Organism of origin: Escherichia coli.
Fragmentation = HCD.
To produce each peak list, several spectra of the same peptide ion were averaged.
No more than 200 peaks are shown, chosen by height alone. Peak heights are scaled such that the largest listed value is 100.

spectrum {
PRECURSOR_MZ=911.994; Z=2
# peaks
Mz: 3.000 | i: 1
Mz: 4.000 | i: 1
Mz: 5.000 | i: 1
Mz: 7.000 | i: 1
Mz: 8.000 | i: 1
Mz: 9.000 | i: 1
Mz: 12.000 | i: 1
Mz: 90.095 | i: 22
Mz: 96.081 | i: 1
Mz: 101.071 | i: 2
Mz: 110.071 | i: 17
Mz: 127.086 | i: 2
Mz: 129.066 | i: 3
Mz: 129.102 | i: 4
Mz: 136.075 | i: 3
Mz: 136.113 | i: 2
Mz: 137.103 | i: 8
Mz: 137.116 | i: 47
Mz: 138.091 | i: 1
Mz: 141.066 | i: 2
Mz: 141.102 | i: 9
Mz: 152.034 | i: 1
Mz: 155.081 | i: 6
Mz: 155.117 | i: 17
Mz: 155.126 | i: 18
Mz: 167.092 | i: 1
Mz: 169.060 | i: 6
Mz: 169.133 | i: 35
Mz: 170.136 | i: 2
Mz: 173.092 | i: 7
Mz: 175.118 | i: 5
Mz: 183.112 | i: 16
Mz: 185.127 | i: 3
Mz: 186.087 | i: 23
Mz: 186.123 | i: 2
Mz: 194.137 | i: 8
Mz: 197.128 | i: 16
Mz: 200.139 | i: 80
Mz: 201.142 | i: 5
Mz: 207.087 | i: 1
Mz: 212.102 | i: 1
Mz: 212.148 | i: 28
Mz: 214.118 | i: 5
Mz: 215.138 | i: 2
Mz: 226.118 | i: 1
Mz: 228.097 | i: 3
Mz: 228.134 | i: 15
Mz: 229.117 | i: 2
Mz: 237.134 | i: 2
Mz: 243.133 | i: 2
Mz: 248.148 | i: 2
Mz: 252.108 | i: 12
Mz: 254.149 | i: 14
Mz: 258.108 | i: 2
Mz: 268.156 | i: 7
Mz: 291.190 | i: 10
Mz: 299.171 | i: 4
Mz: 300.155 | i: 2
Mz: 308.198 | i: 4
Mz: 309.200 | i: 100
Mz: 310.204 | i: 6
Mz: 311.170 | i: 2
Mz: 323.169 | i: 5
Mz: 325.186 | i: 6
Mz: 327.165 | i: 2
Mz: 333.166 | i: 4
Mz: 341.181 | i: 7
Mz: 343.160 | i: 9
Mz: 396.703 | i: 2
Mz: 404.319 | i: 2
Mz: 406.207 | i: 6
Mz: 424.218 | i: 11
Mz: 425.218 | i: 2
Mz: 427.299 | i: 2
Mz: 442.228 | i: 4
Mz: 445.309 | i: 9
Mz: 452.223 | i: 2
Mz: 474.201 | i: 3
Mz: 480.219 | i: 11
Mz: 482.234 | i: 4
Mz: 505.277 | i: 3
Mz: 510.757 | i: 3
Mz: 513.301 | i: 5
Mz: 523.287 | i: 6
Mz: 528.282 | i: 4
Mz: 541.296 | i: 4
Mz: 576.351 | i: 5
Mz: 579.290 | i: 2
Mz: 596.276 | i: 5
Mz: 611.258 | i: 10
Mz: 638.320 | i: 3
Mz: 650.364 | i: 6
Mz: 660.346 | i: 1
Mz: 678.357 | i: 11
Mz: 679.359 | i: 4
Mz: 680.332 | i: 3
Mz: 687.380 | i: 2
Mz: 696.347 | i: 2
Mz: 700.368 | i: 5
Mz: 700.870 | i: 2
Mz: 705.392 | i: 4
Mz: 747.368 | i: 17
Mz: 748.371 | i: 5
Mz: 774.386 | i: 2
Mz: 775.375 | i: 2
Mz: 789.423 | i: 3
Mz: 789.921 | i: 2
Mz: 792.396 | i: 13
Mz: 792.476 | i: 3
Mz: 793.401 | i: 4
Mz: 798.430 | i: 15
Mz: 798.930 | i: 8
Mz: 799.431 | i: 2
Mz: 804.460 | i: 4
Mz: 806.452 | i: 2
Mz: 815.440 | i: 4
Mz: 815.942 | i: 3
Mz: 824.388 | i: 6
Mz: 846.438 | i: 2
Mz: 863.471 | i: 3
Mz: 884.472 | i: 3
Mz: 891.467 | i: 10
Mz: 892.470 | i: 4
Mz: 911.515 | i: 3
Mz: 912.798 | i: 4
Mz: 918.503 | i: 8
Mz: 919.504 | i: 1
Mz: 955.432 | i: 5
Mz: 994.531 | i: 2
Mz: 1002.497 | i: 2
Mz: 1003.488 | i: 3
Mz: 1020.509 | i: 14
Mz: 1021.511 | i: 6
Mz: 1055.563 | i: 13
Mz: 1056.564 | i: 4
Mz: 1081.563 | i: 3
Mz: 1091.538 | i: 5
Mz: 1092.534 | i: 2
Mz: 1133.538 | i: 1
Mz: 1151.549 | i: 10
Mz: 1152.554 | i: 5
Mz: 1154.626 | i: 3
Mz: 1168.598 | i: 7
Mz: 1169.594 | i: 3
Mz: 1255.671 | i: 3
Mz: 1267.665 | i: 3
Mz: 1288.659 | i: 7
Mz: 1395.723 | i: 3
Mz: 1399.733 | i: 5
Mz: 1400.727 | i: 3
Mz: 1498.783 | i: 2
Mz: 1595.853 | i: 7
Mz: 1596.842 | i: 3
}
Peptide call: NIPVGSTVHNVEMK[Label:13C(6)15N(2)]PGK[Label:13C(6)15N(2)], probability 99%
Mods: a heavy SILAC label on K14 and a heavy SILAC label on K17
Formula: C66[13C]12H131N19[15N]4O24S
Intensity explained: 49%
Backbone bonds with an ion: 14 of 16
Order taken from the database: N1-I2, G5-S6
Fragment annotation: 110.071 (Imm-H); 137.116 (y1-H2O); 155.126 (y1); 194.137 (y2-H2O); 200.139 (a2); 201.142 (a2 M+1); 212.148 (y2); 228.134 (b2); 254.149 (internal-PVG); 291.190 (y3-H2O); 309.200 (y3); 310.204 (y3 M+1); 325.186 (b3); 341.181 (internal-PVGS); 343.160 (internal-NVE); 425.218 (internal-STVH); 427.299 (y4-H2O); 442.228 (internal-PVGST); 445.309 (y4); 452.223 (internal-TVHN); 474.201 (internal-NVEM); 480.219 (internal-HNVE); 528.282 (y9^2+); 541.296 (internal-PVGSTV); 576.351 (y5); 687.380 (y6-H2O); 700.368 (y13^2+); 700.870 (y13^2+ M+1); 705.392 (y6); 789.423 (y15-H2O^2+); 789.921 (y15-H2O^2+ M+1); 798.430 (y15^2+); 798.930 (y15^2+ M+1); 799.431 (y15^2+ M+2); 804.460 (y7); 918.503 (y8); 919.504 (y8 M+1); 1002.497 (b10-NH3); 1055.563 (y9); 1056.564 (y9 M+1); 1154.626 (y10); 1255.671 (y11); 1399.733 (y13); 1400.727 (y13 M+1); 1595.853 (y15); 1596.842 (y15 M+1)